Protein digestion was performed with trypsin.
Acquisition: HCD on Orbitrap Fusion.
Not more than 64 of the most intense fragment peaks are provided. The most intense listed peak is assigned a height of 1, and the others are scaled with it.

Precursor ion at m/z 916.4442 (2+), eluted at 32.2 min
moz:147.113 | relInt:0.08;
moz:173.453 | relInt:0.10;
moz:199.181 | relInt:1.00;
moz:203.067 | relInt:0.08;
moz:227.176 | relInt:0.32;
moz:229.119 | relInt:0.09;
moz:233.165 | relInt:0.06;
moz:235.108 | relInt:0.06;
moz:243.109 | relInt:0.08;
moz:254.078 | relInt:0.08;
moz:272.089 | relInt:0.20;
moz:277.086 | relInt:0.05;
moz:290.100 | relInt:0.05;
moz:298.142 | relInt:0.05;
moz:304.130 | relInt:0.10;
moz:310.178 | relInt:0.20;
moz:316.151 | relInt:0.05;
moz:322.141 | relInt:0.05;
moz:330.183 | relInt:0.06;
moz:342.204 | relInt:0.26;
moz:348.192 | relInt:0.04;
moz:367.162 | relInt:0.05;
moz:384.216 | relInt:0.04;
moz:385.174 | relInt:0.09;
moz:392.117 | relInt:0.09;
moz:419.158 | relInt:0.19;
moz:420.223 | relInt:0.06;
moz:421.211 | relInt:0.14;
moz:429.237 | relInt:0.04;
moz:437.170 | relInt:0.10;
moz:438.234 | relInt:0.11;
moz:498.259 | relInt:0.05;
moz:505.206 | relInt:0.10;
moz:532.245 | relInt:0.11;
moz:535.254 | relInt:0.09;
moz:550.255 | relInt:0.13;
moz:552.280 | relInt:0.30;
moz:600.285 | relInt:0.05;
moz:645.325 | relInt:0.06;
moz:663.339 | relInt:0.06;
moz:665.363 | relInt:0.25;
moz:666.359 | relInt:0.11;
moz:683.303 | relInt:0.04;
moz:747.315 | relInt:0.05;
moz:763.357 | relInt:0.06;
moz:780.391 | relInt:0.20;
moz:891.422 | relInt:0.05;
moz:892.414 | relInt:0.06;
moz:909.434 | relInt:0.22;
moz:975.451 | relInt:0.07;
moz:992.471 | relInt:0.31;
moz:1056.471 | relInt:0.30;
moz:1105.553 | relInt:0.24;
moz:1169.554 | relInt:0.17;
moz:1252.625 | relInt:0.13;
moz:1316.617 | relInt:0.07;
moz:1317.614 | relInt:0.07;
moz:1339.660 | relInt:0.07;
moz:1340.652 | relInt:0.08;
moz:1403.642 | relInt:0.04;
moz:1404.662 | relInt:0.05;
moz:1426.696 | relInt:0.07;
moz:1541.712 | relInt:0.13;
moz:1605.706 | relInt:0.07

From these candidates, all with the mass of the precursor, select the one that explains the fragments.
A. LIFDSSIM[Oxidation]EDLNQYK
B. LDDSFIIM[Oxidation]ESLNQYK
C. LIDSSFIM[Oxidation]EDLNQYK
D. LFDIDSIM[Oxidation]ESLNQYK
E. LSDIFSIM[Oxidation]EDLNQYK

Option C, LIDSSFIM[Oxidation]EDLNQYK. For the b and y ions, the match counts are 12 for A, 6 for B, 16 for C, 5 for D and 13 for E.

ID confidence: near certain
Ion assignments:
  199.18 a(2)
  227.18 b(2)
  992.47 y(8)-CH4SO
  552.28 y(4)
  1056.47 y(8)
  342.20 b(3)
  665.36 y(5)
  1105.55 y(9)-CH4SO
  909.43 y(7)
  272.09 DSS-H2O internal
  780.39 y(6)
  310.18 y(2)
  1169.55 y(9)
  421.21 y(3)-NH3
  1541.71 y(13)-CH4SO
  1252.63 y(10)-CH4SO
  438.23 y(3)
  304.13 SSF-H2O internal
  437.17 DSSF internal
  535.25 y(4)-NH3
  229.12 ID internal
  392.12 M[Oxidation]ED internal
  147.11 y(1)
  203.07 DS internal
  1340.65 y(11)-CH4SO isotope
  243.11 NQ internal
  1426.70 y(12)-CH4SO
  1317.61 y(10) isotope
  1339.66 y(11)-CH4SO
  1605.71 y(13)
  1316.62 y(10)
  330.18 SFI-H2O internal
  645.33 b(6)-H2O
  420.22 y(3)-H2O
  892.41 y(7)-NH3
  235.11 SF internal
  763.36 y(6)-NH3
  663.34 b(6)
  316.15 IDS internal
  290.10 DSS internal
  891.42 y(7)-H2O
  322.14 SSF internal
  298.14 IDS-H2O internal
  498.26 b(5)-H2O
  277.09 M[Oxidation]E internal
  1403.64 y(11)
  348.19 SFI internal
  429.24 b(4)